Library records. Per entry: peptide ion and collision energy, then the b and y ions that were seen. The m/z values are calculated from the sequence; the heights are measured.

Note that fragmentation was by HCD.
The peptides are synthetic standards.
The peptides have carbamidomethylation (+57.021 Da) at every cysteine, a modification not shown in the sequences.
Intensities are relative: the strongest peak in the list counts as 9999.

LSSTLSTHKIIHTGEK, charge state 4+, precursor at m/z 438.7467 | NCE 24
(147.113 449) (y1)
(201.123 2173) (b2)
(276.155 44) (y2)
(286.145 154) (y5^2)
(333.177 156) (y3)
(342.687 143) (y6^2)
(354.873 89) (y9^3)
(388.556 53) (y10^3)
(389.203 151) (b4)
(399.229 186) (y7^2)
(414.217 70) (b8^2)
(417.567 307) (y11^3)
(455.261 909) (y12^3)
(463.277 320) (y8^2)
(478.264 151) (b9^2)
(488.944 1993) (y13^3)
(492.944 46) (b14^3)
(502.287 126) (b5)
(517.954 9999) (y14^3)
(531.806 452) (y9^2)
(535.958 484) (b15^3)
(546.965 9770) (y15^3)
(571.283 658) (y5)
(582.330 695) (y10^2)
(625.846 3259) (y11^2)
(682.388 3772) (y12^2)
(684.367 371) (y6)
(732.912 2768) (y13^2)
(738.912 122) (b14^2)
(776.428 384) (y14^2)
(797.452 263) (y7)
(925.547 118) (y8)

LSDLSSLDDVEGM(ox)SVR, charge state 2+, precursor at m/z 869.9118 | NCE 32
(175.119 1821) (y1)
(201.123 3423) (b2)
(274.187 423) (y2)
(316.150 9999) (b3)
(361.219 1249) (y3)
(429.234 1054) (b4)
(516.266 890) (b5)
(565.276 2549) (y5)
(694.319 2512) (y6)
(793.387 2152) (y7)
(908.414 2219) (y8)
(1023.441 5063) (y9)
(1136.525 2280) (y10)
(1223.557 3418) (y11)
(1310.589 4157) (y12)
(1423.673 602) (y13)

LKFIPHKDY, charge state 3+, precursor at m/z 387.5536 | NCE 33
(182.081 1086) (y1)
(242.186 811) (b2)
(281.635 419) (y4^2)
(297.108 532) (y2)
(330.161 3974) (y5^2)
(386.703 374) (y6^2)
(389.255 2151) (b3)
(425.203 6669) (y3)
(460.237 1027) (y7^2)
(502.339 276) (b4)
(524.285 437) (y8^2)
(562.262 5009) (y4)
(659.315 9999) (y5)
(772.399 879) (y6)
(919.467 359) (y7)

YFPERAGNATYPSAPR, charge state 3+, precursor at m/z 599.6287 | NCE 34
(175.119 306) (y1)
(264.150 980) (y5^2)
(272.172 251) (y2)
(311.139 331) (b2)
(343.209 173) (y3)
(345.682 81) (y6^2)
(430.241 673) (y4)
(517.257 31) (y10^2)
(527.294 3405) (y5)
(554.265 31) (b10^2)
(630.826 479) (y12^2)
(690.357 686) (y6)
(693.336 31) (b5)
(695.347 210) (y13^2)
(743.873 9999) (y14^2)
(764.373 31) (b6)
(791.405 278) (y7)
(817.408 385) (y15^2)
(862.442 135) (y8)
(935.437 60) (b8)
(976.485 42) (y9)
(1006.474 84) (b9)
(1033.506 158) (y10)
(1104.543 170) (y11)
(1107.522 157) (b10)
(1270.585 43) (b11)

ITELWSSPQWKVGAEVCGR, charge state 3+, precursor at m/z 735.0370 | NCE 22
(175.119 208) (y1)
(215.139 1918) (b2)
(344.182 2295) (b3)
(392.171 288) (y3)
(457.266 1760) (b4)
(488.256 668) (y9^2)
(491.239 556) (y4)
(581.295 188) (y10^2)
(620.282 657) (y5)
(643.345 1304) (b5)
(645.325 124) (y11^2)
(678.851 149) (b11^2)
(693.851 3237) (y12^2)
(728.385 633) (b12^2)
(730.377 640) (b6)
(737.367 3064) (y13^2)
(748.341 2231) (y7)
(756.896 283) (b13^2)
(780.883 8598) (y14^2)
(792.414 150) (b14^2)
(817.409 355) (b7)
(847.409 710) (y8)
(856.936 253) (b15^2)
(873.923 9999) (y15^2)
(930.465 3298) (y16^2)
(986.485 313) (b17^2)
(994.986 4345) (y17^2)
(1042.520 177) (b9)
(1045.510 1704) (y18^2)
(1161.583 125) (y10)
(1228.600 239) (b10)
(1386.695 107) (y12)

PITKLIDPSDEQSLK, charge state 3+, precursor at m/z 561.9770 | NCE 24
(147.113 1219) (y1)
(211.144 1566) (b2)
(333.731 1274) (b6^2)
(391.245 8871) (b7^2)
(439.771 637) (b8^2)
(440.287 568) (b4)
(452.225 9999) (y8^2)
(483.287 1205) (b9^2)
(509.738 1214) (y9^2)
(540.800 1448) (b10^2)
(604.330 767) (y5)
(605.322 604) (b11^2)
(666.455 986) (b6)
(686.870 1310) (y12^2)
(719.357 1987) (y6)
(737.393 6288) (y13^2)
(781.482 2700) (b7)
(793.935 2274) (y14^2)
(806.389 1806) (y7)
(903.442 6542) (y8)
(1018.469 1057) (y9)

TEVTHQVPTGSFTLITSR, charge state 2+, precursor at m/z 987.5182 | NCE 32
(175.119 445) (y1)
(231.098 828) (b2)
(330.166 382) (b3)
(363.199 442) (y3)
(431.214 224) (b4)
(568.273 992) (b5)
(690.414 184) (y6)
(696.331 3515) (b6)
(772.415 334) (y14^2)
(795.400 1998) (b7)
(981.536 318) (y9)
(1082.584 306) (y10)
(1179.637 9999) (y11)
(1278.705 2578) (y12)
(1406.764 1566) (y13)
(1543.823 300) (y14)
(1644.870 250) (y15)